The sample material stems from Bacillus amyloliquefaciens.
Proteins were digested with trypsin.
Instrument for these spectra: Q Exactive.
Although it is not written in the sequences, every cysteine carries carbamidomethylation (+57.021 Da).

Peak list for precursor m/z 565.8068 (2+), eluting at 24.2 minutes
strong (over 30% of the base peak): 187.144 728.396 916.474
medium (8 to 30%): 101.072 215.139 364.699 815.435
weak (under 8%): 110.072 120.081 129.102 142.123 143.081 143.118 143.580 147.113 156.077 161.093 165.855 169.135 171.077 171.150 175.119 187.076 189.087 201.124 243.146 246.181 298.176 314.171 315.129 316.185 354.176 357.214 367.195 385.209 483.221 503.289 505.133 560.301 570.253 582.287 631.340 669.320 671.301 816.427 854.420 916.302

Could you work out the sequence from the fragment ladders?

The precursor ion (m/z 565.8068, charge 2+) has a neutral mass of 1129.599 Da.

Take water plus a proton (19.018) as the start and read the y series from the C-terminus:
y1 147.113: +128.095 = K
y2 246.181: +99.068 = V
y4 503.289: +257.108 = a gap that fits A + W, or E + Q (order open)
y5 560.301: +57.012 = G
y6 631.340: +71.039 = A
y7 728.396: +97.056 = P
y8 815.435: +87.039 = S
y9 916.474: +101.039 = T
Remainder from the last y ion to MH+: 214.13 = a gap that fits L/I + T (order open)

b ions, from the N-terminus, starting at a proton (1.007):
b2 215.139: +214.132 = a gap that fits L/I + T (order open)
b3 316.185: +101.046 = T

From these steps alone: <214.132>TSPAG<257.108>VK.

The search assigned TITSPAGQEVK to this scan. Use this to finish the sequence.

214.132 = TI (calculated 214.132)
257.108 = QE (calculated 257.101)
Total: 1129.598 Da calculated, 1129.599 Da from the precursor.

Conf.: almost certain, 99%
Interpreted peaks: {"187.144": "a2", "916.474": "y9", "728.396": "y7", "215.139": "b2", "364.699": "y7^2+", "815.435": "y8", "101.072": "imm(Q)", "483.221": "int(PAGQE)", "129.102": "y1-18", "631.340": "y6", "582.287": "int(PAGQEV)", "560.301": "y5", "147.113": "y1", "161.093": "int(TS-28)", "189.087": "int(TS)", "298.176": "b3-18", "357.214": "y3-18", "354.176": "int(PAGQ)", "171.077": "int(TS-18)", "315.129": "int(GQE)", "246.181": "y2", "316.185": "b3", "503.289": "y4", "385.209": "b4-18"}